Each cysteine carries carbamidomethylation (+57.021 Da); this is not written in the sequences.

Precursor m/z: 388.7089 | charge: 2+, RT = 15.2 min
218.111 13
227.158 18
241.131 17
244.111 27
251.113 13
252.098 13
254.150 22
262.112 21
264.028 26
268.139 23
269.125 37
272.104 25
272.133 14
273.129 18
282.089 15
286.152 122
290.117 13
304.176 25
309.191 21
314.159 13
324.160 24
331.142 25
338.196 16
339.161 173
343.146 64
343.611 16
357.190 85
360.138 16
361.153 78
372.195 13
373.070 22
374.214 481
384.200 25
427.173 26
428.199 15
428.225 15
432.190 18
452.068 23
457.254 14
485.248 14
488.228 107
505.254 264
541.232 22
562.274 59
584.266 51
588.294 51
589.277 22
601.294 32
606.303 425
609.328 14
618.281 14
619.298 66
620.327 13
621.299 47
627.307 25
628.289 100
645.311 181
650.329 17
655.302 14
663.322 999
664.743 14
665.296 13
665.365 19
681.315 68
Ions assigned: 374.214 y3, 505.254 y4, 606.303 y5, 663.322 y6, 286.152 y2-NH3, 357.190 y3-NH3, 488.228 y4-NH3, 588.294 y5-H2O, 589.277 y5-NH3, 645.311 y6-H2O, 254.150 b3-H2O, 272.104 int GTM-H2O, 290.117 int GTM, 331.142 int MAQ, 361.153 int GTMA, 432.190 int TMAQ
Best candidate: LGTMAQR - almost certain
Theoretical neutral mass: 775.4011 Da; Mass error: +2.8 ppm; Share of listed intensity explained: 68%; Backbone bonds with an ion: 4 of 6; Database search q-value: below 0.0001; Source protein: Glycine--tRNA ligase beta subunit (glyS, A0A0H3C804); Position in protein: 347-353; Organism: Caulobacter vibrioides; Order taken from the database: A5-R7

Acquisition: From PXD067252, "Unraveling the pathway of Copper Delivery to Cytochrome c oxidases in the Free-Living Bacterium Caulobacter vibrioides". The sample originates from Caulobacter vibrioides NA1000. Sample details: strain: NA1000; material: whole cells. Digest: trypsin. The instrument was timsTOF Pro.